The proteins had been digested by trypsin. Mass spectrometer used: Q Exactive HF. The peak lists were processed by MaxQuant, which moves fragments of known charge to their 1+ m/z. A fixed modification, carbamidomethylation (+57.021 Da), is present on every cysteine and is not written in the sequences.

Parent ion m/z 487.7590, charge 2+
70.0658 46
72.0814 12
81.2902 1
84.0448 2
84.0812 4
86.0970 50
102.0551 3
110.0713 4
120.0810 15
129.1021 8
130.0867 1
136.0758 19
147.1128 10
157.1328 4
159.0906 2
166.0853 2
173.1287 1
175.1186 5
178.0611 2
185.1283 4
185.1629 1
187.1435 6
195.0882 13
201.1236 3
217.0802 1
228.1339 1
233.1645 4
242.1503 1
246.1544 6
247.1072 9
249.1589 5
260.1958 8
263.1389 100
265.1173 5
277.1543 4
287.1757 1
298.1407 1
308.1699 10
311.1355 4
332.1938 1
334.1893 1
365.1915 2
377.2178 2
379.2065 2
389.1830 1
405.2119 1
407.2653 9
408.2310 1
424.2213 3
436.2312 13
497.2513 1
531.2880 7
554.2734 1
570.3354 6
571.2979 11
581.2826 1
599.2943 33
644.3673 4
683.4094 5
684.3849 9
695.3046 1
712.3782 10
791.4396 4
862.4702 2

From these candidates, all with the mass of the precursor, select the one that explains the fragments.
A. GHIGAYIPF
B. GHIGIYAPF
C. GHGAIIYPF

Candidate A, GHIGAYIPF.

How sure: very strong
Peak annotations:
immonium P	70.0658
immonium L/I	86.0970
immonium H	110.0713
immonium F	120.0810
immonium Y	136.0758
y1	166.0853
b2	195.0882
internal IGA	242.1503
internal YI-CO	249.1589
y2	263.1389
internal YI	277.1543
b3	308.1699
b4	365.1915
internal HIGA	379.2065
b8++	405.2119
b5	436.2312
a6	571.2979
b6-H2O	581.2826
b6	599.2943
a7	684.3849
b7	712.3782